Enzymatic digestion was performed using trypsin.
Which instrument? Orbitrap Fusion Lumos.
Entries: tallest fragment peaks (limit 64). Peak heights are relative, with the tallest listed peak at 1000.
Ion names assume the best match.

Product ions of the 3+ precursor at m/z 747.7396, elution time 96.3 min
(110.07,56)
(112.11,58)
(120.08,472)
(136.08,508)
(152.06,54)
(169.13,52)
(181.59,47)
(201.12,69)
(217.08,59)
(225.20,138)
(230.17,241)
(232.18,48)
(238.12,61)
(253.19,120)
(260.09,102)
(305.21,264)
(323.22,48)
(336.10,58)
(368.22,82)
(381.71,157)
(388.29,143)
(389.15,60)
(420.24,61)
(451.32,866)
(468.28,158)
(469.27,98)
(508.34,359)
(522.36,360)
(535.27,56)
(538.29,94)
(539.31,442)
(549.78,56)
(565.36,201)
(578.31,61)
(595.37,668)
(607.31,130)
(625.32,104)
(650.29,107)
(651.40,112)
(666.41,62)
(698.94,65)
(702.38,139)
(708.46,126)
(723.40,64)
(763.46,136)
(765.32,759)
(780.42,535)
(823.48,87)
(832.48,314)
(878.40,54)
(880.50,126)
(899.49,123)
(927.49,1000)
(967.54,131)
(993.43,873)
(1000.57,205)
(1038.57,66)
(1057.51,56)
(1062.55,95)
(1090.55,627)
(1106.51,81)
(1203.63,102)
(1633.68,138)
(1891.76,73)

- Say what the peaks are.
  451.32 (y1+ +K(tmtpro)), 508.34 (y2+ +G), 595.37 (y3+ +S), 708.46 (y4+ +I), 823.48 (y5+ +D), 880.50 (y6+ +G), 967.54 (y7+ +S), 1038.57 (y8+ +A), 468.28 (b1+ +(tmtpro)-Y), 539.31 (b2+ +A), 723.40 (b4+ +PS), 780.42 (b5+ +G), 927.49 (b6+ +F), 1090.55 (b7+ +Y), 1203.63 (b8+ +I), 899.49 (a6+), 1062.55 (a7+), 201.12 (internal IS), 260.09 (internal SGD), 120.08 (imm(F)), 136.08 (imm(Y)), 305.21 (intact tag)

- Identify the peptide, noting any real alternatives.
  (tmtpro)-YAPSGFYIASGDISGK(tmtpro)
Confidence in the match: high

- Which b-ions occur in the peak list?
  b1, b2, b4, b5, b6, b7 and b8.

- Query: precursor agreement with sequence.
  Calculation gives m/z 747.7398, hence an error of -0.2 ppm.

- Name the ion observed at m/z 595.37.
  m/z 595.37 is identified as y3+, representing the last 3 residues (SGK), charge 1+.